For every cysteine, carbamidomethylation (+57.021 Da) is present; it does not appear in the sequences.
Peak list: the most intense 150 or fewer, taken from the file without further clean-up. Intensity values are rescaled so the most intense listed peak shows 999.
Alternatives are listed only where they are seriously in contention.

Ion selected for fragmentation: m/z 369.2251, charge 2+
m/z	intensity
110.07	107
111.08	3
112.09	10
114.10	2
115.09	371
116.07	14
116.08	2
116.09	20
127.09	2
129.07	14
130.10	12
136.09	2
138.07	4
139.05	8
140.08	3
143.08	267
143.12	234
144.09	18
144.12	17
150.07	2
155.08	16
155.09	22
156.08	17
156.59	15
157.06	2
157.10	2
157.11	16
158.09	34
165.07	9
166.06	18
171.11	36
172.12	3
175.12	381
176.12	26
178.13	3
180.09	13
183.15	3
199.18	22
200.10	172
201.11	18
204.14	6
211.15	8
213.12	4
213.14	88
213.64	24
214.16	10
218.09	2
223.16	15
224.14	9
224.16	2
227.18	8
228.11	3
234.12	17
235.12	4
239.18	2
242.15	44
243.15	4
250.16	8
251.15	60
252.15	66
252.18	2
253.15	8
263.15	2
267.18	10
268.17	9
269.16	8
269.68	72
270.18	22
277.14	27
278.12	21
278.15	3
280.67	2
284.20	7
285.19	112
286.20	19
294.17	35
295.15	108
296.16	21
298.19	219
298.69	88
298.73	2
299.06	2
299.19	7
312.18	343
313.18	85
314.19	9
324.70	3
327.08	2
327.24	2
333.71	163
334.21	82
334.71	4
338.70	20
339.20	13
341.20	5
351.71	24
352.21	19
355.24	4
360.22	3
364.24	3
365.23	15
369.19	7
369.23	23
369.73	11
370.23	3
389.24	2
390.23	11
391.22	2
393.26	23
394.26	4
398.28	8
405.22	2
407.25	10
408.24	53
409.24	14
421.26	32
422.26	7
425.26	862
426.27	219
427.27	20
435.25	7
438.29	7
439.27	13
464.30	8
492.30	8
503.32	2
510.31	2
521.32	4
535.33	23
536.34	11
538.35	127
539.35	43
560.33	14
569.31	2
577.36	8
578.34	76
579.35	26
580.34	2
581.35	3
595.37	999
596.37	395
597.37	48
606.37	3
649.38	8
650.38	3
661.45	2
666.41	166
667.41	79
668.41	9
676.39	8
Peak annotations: [(110.07, "immonium H"), (111.08, "immonium H+i"), (112.09, "immonium R-NH3"), (115.09, "a2"), (116.09, "a2+i"), (129.07, "internal-AG"), (143.08, "b2"), (143.12, "internal-GI-CO"), (144.09, "b2+i"), (144.12, "internal-GI-CO+i"), (157.11, "y1-H2O"), (158.09, "y1-NH3"), (171.11, "internal-GI"), (172.12, "internal-GI+i"), (175.12, "y1"), (176.12, "y1+i"), (199.18, "internal-II-CO"), (200.10, "b3"), (201.11, "b3+i"), (223.16, "internal-IH-CO"), (224.16, "internal-IH-CO+i"), (227.18, "internal-II"), (242.15, "internal-AGI"), (243.15, "internal-AGI+i"), (251.15, "internal-IH"), (269.68, "y4^2"), (270.18, "y4^2+i"), (284.20, "internal-GII"), (294.17, "y2-H2O"), (295.15, "y2-NH3"), (296.16, "y2-NH3+i"), (298.19, "y5^2"), (298.69, "y5^2+i"), (299.19, "y5^2+2i"), (312.18, "y2"), (313.18, "y2+i"), (314.19, "y2+2i"), (333.71, "y6^2"), (334.21, "y6^2+i"), (334.71, "y6^2+2i"), (355.24, "internal-AGII"), (360.22, "precursor-H2O^2"), (364.24, "internal-IIH"), (407.25, "y3-H2O"), (408.24, "y3-NH3"), (409.24, "y3-NH3+i"), (421.26, "internal-GIIH"), (422.26, "internal-GIIH+i"), (425.26, "y3"), (426.27, "y3+i"), (427.27, "y3+2i"), (521.32, "y4-NH3"), (538.35, "y4"), (539.35, "y4+i"), (578.34, "y5-NH3"), (579.35, "y5-NH3+i"), (595.37, "y5"), (596.37, "y5+i"), (597.37, "y5+2i"), (649.38, "y6-NH3"), (650.38, "y6-NH3+i"), (666.41, "y6"), (667.41, "y6+i"), (668.41, "y6+2i")]
Candidates: {"AAGIIHR": "almost certain"}
Monoisotopic mass: 736.4344 Da
Intensity explained: 87%
Protein: Mitogen-activated protein kinase 12 (MAPK12, P53778)
Position in protein: 146-152
Taxon: Homo sapiens
Stretches of unproven order: none

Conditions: The biological material was derived from Homo sapiens. Ions fragmented via HCD.